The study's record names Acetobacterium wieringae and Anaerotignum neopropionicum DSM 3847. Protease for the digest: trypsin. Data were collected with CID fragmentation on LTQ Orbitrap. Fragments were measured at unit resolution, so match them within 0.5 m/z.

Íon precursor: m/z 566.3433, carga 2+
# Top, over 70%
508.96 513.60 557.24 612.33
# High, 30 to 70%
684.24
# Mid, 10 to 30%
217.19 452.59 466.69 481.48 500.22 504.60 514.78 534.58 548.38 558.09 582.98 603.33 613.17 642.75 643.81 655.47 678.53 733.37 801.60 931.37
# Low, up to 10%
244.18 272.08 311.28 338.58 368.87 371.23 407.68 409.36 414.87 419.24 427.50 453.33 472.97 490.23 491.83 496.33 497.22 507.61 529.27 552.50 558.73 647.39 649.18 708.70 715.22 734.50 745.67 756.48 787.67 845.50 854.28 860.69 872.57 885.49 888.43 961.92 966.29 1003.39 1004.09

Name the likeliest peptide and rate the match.
TVAFAIPAITK [95%]

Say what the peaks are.
y5 at 529.27, y8 at 860.69, y9 at 931.37, b3 at 272.08, b4 at 419.24, b5 at 490.23, b6 at 603.33, a3 at 244.18, prec-H2O++ at 557.24

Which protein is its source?
RNA helicase (cshA, A0A1F2PNA6, Acetobacterium wieringae), residues 52 to 62.

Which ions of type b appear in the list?
b3, b4, b5 and b6.

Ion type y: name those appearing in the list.
y5, y8 and y9.